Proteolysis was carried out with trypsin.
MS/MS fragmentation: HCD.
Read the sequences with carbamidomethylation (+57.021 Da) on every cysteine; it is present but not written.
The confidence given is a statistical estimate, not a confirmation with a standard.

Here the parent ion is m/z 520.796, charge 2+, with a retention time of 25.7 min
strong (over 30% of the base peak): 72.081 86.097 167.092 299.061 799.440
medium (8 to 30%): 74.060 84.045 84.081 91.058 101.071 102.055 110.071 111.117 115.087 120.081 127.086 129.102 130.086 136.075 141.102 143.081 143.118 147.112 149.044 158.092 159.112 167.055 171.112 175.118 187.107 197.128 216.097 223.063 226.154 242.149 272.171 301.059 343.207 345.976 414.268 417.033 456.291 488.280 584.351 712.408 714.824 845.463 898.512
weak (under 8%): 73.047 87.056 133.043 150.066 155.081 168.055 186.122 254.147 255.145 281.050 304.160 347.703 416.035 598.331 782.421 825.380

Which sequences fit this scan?
AAVSQQLAPR [0.99]

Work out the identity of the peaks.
{"immonium V": 72.081, "immonium Q-NH3": 84.045, "immonium L/I": 86.097, "immonium Q": 101.071, "a2": 115.087, "b2": 143.081, "internal AV-CO": 143.118, "y1-NH3": 158.092, "internal VS-CO": 159.112, "internal AV": 171.112, "y1": 175.118, "internal VS": 187.107, "internal SQ": 216.097, "b3": 242.149, "y2-NH3": 255.145, "y2": 272.171, "y3": 343.207, "y4": 456.291, "y5": 584.351, "y6": 712.408, "y7-NH3": 782.421, "y7": 799.440, "y8": 898.512}

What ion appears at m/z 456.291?
m/z 456.291 is labelled y4, which refers to the last 4 residues (LAPR), charge 1+.

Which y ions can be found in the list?
y1, y2, y3, y4, y5, y6, y7 and y8.

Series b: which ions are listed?
b2 and b3.